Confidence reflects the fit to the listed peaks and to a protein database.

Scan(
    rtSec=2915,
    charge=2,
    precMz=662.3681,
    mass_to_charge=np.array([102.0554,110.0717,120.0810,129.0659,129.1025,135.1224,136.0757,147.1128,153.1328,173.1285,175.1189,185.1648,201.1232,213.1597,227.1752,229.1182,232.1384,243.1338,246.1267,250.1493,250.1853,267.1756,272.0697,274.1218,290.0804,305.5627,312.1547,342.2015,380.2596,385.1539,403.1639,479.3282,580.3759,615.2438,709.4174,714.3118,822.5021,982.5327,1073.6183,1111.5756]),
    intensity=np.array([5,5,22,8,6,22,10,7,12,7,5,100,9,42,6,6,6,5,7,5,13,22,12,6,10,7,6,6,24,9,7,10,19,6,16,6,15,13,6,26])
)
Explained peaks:
y1 153.1328
y2 267.1756
y3 380.2596
y4 479.3282
y5 580.3759
y6 709.4174
y7 822.5021
y8 982.5327
y9 1111.5756
b2 213.1597
b3 342.2015
y1-H2O 135.1224
y2-NH3 250.1493
a2 185.1648
TV-CO internal 173.1285
TV internal 201.1232
VE internal 229.1182
LE internal 243.1338
C[+57.0215]L-CO internal 246.1267
EC[+57.0215]-H2O internal 272.0697
C[+57.0215]L internal 274.1218
EC[+57.0215] internal 290.0804
EC[+57.0215]L-H2O internal 385.1539
EC[+57.0215]L internal 403.1639
immonium E 102.0554
Sequences that fit:
1. LVEC[+57.0215]LETVLNK[+6.0201] (99%)
Elemental formula: C51[13C]6H100N14O19S | Theoretical neutral mass: 1322.7211 Da | Precursor mass error: +0.4 ppm | Bonds covered: 9 of 10 | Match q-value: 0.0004 | From protein: AP-2 complex subunit alpha-1 (Ap2a1, P17426) | Taxon: Mus musculus | Precursor neutral mass: 1322.722 Da | Order not shown by the fragments: L1-V2

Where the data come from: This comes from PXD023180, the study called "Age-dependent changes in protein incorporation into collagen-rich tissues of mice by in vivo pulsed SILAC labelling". The sample comes from Mus musculus. Conditions of this sample: treatment: pulsed SILAC heavy lysine diet. The proteins were cleaved with trypsin. Fragmented using HCD.